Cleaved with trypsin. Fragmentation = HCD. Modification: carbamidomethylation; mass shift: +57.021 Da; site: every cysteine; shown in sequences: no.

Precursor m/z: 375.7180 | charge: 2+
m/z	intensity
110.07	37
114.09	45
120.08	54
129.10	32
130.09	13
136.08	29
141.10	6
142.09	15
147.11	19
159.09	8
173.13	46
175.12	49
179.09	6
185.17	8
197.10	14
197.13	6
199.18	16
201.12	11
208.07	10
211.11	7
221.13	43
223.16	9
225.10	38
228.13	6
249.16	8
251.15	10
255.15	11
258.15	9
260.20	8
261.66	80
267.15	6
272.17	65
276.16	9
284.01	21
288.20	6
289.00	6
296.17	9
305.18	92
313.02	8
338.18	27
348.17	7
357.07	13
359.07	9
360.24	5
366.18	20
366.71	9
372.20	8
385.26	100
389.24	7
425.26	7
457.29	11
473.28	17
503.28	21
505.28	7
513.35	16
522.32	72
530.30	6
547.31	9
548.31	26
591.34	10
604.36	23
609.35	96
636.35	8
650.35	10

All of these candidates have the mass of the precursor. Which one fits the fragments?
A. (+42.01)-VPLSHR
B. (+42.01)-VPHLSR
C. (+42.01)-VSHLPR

C

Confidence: almost certain
What each peak is: 110.07 (immonium H) | 114.09 (a1) | 142.09 (b1) | 175.12 (y1) | 197.10 (internal-SH-CO) | 201.12 (a2) | 211.11 (b2-H2O) | 223.16 (internal-HL-CO) | 225.10 (internal-SH) | 251.15 (internal-HL) | 255.15 (y2-NH3) | 261.66 (y4²⁺) | 272.17 (y2) | 296.17 (y5-H2O²⁺) | 305.18 (y5²⁺) | 338.18 (a3) | 348.17 (b3-H2O) | 366.18 (b3) | 366.71 (precursor-H2O²⁺) | 385.26 (y3) | 522.32 (y4) | 591.34 (y5-H2O) | 609.35 (y5)